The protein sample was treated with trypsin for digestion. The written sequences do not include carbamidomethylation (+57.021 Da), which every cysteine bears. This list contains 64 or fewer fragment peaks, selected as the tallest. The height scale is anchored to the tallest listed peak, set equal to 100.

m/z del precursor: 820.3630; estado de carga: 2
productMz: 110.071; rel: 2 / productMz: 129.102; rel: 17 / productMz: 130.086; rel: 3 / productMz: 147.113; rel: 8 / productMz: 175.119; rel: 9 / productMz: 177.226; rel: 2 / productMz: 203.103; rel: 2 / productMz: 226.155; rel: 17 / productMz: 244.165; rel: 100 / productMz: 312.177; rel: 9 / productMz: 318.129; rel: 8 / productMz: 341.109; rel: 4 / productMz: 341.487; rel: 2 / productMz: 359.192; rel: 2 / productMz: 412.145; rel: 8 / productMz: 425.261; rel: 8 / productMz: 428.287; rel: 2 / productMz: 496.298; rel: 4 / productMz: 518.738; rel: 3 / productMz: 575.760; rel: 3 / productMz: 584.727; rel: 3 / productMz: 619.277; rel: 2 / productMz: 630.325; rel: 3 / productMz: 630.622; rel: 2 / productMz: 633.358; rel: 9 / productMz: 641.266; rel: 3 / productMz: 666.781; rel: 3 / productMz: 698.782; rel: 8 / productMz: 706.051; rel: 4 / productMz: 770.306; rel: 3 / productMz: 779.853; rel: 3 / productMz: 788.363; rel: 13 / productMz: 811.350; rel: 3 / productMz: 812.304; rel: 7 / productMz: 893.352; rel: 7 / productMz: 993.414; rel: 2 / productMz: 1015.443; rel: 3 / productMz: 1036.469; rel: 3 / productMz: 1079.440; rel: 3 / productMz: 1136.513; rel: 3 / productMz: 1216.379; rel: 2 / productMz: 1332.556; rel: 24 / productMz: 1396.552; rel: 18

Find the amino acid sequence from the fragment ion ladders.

Since the precursor at m/z 820.3630 has charge 2+, its neutral mass is 1638.711 Da.

From the C-terminus, the y series, with water plus one proton (19.018) as its origin:
y1 147.113: +128.095 = K
y2 244.165: +97.052 = P
y3 359.192: +115.027 = D
y? 1136.513: +777.321 = residues left unassigned
The whole peptide (MH+) lies 503.21 above the last y ion, matching residues left unassigned

Beginning at a proton (1.007), read the b ions from the N-terminus:
b2 203.103: +202.096 = a gap that may be A + M, or T + T (this step gives no order)
b3 318.129: +115.026 = D
b5 641.266: +323.137 = a gap that may be H + W (this step gives no order)
b6 770.306: +129.040 = E
b? 1396.552: +626.246 = residues left unassigned
(MH+ - H2O) less the final b ion: 225.16 = a gap that may be K + P (this step gives no order)

Between the cleavages of b 318.129 and y 1136.513, by the precursor mass: 186.08 = W
Between the cleavages of b 641.266 and y 1136.513, by the precursor mass: 137.05 = H
Between the cleavages of b 770.306 and y 359.192, by the precursor mass: 511.23 = residues left unassigned

From these steps alone: {202.096}DWHE{511.23}DPK.

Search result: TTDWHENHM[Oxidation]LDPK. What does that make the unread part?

Gap 202.096 -> TT (202.095)
Gap 511.23 -> NHM[Oxidation]L (511.221)
The peptide's calculated mass is 1638.710 Da.

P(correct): 99%
Ions assigned:
ion	m/z
y1	147.11
y2	244.17
y3	359.19
y9	1136.51
b2	203.10
b3	318.13
b5	641.27
b6	770.31
b9 2+	584.73
b11	1396.55
b11 2+	698.78
y1-H2O	129.10
y1-NH3	130.09
y2-H2O	226.16
b11-CH4SO	1332.56
p-CH4SO 2+	788.36
p-H2O 2+	811.35
imm. H	110.07